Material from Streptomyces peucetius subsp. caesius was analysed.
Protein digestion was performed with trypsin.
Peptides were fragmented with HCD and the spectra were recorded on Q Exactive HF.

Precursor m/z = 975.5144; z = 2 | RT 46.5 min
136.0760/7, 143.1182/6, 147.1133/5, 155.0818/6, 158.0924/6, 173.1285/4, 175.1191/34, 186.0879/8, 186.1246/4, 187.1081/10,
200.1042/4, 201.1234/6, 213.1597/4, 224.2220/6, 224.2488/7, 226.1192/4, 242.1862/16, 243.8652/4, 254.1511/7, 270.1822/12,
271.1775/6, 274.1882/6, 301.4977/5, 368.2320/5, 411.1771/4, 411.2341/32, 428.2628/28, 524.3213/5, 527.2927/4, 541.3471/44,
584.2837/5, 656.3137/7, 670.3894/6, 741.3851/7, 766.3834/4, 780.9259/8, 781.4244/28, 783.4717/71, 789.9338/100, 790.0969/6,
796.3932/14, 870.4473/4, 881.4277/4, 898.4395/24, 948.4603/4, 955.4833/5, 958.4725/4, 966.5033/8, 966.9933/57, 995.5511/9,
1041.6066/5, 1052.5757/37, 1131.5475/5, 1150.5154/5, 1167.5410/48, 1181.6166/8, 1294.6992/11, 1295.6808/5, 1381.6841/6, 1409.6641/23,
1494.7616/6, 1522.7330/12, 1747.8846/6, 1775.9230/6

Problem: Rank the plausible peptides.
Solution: NAADQRLEGPDIELPGVR (0.90)

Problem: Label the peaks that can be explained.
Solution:
  155.0818 internal GP
  158.0924 a2
  175.1191 y1
  186.0879 b2
  254.1511 internal PGV
  274.1882 y2
  411.2341 y4-NH3
  428.2628 y4
  524.3213 y5-NH3
  527.2927 internal QRLE
  541.3471 y5
  656.3137 b6
  670.3894 y6
  780.9259 y14-H2O^2
  781.4244 y14-NH3^2
  783.4717 y7
  789.9338 y14^2
  870.4473 a8
  898.4395 b8
  966.5033 prec-H2O^2
  966.9933 prec-NH3^2
  995.5511 y9
  1052.5757 y10
  1150.5154 b11-NH3
  1167.5410 b11
  1181.6166 y11
  1294.6992 y12
  1409.6641 b13
  1747.8846 y16-NH3

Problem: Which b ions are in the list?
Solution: b2, b6, b8, b11 and b13.

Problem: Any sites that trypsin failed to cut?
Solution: The sequence shows 1: after R6.